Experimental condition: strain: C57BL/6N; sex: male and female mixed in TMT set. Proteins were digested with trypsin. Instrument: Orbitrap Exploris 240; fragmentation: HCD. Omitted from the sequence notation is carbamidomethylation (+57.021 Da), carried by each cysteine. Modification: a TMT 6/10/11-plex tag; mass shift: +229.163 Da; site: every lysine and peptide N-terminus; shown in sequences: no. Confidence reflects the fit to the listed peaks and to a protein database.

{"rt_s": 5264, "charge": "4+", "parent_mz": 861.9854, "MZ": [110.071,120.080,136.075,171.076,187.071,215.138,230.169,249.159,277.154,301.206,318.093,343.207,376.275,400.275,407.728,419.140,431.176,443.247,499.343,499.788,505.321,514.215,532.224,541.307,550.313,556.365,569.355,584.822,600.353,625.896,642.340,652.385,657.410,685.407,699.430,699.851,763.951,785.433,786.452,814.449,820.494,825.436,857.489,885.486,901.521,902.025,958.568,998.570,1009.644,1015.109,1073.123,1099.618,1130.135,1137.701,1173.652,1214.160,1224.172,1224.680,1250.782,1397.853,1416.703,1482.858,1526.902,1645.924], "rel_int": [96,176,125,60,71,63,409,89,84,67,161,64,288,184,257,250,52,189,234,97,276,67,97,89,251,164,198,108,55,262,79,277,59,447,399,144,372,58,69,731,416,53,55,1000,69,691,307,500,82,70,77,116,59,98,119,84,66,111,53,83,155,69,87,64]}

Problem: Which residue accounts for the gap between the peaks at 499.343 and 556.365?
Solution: Gap: 57.022 | Match: glycine (G) | Residue mass: 57.021

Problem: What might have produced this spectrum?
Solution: {"AVVGEEALTSDDLLYLEFLQKFEK": "firm, 99%"}

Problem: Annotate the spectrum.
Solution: y1 376.275, y2 505.321, y3 652.385, y4 1009.644, y5 1137.701, y5^2 569.355, y6 1250.782, y6^2 625.896, y7 1397.853, y7^2 699.430, y8 1526.902, y8^2 763.951, y9^2 820.494, y10^2 902.025, y11^2 958.568, y12^2 1015.109, y14^2 1130.135, y15^2 1173.652, y16^2 1224.172, b1 301.206, b2 400.275, b3 499.343, b4 556.365, b5 685.407, b6 814.449, b7 885.486, b8 998.570, b9 1099.618, b12 1416.703, a5 657.410, a6 786.452, a7 857.489, int(GE) 187.071, int(LT) 215.138, int(LY-CO) 249.159, int(LY) 277.154, int(SDD) 318.093, int(TSDD) 419.140, int(SDDL) 431.176, Imm-F 120.080, Imm-Y 136.075, cleaved tag 230.169, y16^2 isotope 1224.680